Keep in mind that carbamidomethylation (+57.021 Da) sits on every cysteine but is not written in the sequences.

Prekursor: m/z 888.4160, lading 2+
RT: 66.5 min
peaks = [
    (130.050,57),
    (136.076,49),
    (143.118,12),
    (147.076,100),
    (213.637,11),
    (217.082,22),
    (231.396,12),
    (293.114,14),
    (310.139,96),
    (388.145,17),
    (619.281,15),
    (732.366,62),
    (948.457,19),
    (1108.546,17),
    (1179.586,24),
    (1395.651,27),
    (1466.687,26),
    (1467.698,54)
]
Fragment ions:
- y1-NH3, 130.05
- imm(Y), 136.08
- y1, 147.08
- b2, 217.08
- y2-NH3, 293.11
- y2, 310.14
- internal-SDNA, 388.15
- b6, 619.28
- b7, 732.37
- b9-H2O, 948.46
- b13, 1395.65
- b14, 1466.69
Match: SEAPPHIFSISDNAYQ [probable, 90%]
PTMs: none
Formula: C79H114N20O27
Calculated monoisotopic mass: 1774.8162 Da
Backbone bonds with an ion: 6 of 15
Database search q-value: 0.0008
Cleavage: one end was not made by the enzyme
Order not fixed by the main ion series: S1-E2, A3-H6, F8-N13

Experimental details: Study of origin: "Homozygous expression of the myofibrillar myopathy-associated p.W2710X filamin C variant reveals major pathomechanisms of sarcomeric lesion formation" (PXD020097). This one is from Mus musculus. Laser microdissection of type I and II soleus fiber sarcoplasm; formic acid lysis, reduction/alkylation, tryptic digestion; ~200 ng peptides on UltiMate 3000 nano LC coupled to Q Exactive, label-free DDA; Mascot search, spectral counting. Experimental condition: material: soleus muscle fiber sarcoplasm, laser-microdissected; extract: tryptic digest. Enzyme: trypsin. The mass spectrometer used for acquisition was Q Exactive.